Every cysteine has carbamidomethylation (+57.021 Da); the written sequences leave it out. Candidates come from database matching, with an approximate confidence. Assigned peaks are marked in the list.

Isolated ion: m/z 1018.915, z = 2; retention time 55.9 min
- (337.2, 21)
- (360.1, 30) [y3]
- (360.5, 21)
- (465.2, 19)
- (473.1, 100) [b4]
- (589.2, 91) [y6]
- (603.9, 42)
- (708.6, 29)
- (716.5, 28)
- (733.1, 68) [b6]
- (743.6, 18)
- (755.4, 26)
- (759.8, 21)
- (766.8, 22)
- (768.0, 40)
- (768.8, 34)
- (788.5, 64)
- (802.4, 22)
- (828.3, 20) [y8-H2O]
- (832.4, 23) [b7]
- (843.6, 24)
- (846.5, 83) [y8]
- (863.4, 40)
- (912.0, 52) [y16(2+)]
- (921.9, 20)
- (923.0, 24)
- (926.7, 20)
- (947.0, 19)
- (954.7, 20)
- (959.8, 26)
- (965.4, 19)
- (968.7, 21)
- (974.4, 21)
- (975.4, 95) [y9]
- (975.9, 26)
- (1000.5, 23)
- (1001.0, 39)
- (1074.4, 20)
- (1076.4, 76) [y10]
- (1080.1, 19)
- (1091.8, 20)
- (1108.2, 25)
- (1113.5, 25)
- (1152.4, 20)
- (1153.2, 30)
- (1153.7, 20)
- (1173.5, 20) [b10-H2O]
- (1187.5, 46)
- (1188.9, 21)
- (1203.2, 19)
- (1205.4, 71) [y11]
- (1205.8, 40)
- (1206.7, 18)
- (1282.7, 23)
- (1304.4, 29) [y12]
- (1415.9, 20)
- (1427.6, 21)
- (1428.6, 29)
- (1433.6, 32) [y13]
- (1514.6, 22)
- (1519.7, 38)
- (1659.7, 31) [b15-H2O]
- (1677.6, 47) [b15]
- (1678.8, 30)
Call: [Acetyl]-GDEEMEVETEEKGGDGQR
Est. probability: 99%
Modified residues: acetylation on the N-terminus
Formula: C79H125N23O38S
Monoisotopic mass: 2035.8277 Da
Share of listed intensity explained: 41%
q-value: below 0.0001
Protein: RING-type domain-containing protein (AB1Y20_020791, A0AB34JW93)
Observed mass: 2035.815 Da

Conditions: Sample source (organism): Prymnesium parvum. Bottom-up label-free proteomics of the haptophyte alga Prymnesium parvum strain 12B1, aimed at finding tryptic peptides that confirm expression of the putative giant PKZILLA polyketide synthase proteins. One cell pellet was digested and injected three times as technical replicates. The protease here was trypsin. Mass spectrometer Orbitrap Fusion, fragmentation CID. Low-resolution MS/MS; allow 0.5 m/z on fragment masses.